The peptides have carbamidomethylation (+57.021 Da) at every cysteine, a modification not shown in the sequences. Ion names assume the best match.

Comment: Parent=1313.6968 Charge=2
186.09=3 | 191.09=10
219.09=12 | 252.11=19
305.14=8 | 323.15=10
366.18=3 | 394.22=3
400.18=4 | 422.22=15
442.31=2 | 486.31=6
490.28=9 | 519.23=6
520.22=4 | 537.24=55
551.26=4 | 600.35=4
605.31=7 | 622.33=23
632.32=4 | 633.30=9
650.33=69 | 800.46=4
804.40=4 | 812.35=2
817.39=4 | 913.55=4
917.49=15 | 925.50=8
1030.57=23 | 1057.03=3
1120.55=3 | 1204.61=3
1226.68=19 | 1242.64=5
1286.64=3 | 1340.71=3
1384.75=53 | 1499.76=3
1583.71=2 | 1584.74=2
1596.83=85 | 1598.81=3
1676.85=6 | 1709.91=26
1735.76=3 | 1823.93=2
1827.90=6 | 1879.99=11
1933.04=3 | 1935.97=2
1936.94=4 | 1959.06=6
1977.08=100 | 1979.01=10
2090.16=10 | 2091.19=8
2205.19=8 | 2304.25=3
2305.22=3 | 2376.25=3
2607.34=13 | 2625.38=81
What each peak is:
int NA	186.09
b2+	252.11
b3-H2O+	305.14
b3+	323.15
a4+	394.22
int NAVD	400.18
b4+	422.22
y4+	486.31
b5-H2O+	519.23
b5-NH3+	520.22
b5+	537.24
y5+	600.35
a6+	622.33
b6-H2O+	632.32
b6-NH3+	633.30
b6+	650.33
y7+	800.46
b8+	804.40
y8+	913.55
b9+	917.49
b10+	1030.57
y11+	1226.68
b12+	1242.64
y13+	1384.75
y14+	1499.76
y15+	1596.83
y16+	1709.91
y18+	1879.99
y19-H2O+	1959.06
y19+	1977.08
y20+	2090.16
y21+	2205.19
y22+	2304.25
Best match: HNAVDIPGLLPDGTPSELTVNPTLR
Estimated confidence: 99%
Mods: none | Formula: C115H188N32O38 | Calculated mass: 2625.3762 Da | Cleavages seen: 16 of 24 | Protein: NADH-quinone oxidoreductase subunit J (nuoJ1, A0ABY3Z4X8) | Residues: 211-235 | Measured neutral mass: 2625.379 Da | Residues whose order the peaks leave open: H1-N2, G13-T14, P15-E17, T19-V20, P22-R25

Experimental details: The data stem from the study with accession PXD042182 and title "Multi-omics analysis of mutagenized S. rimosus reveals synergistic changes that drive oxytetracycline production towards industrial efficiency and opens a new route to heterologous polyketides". Organism(s): Streptomyces rimosus subsp. rimosus. Sample conditions: material: cells. Enzymatic digestion was performed using trypsin. Instrument | Q Exactive HF. Fragment m/z values are singly charged equivalents where a charge could be assigned, and as recorded otherwise.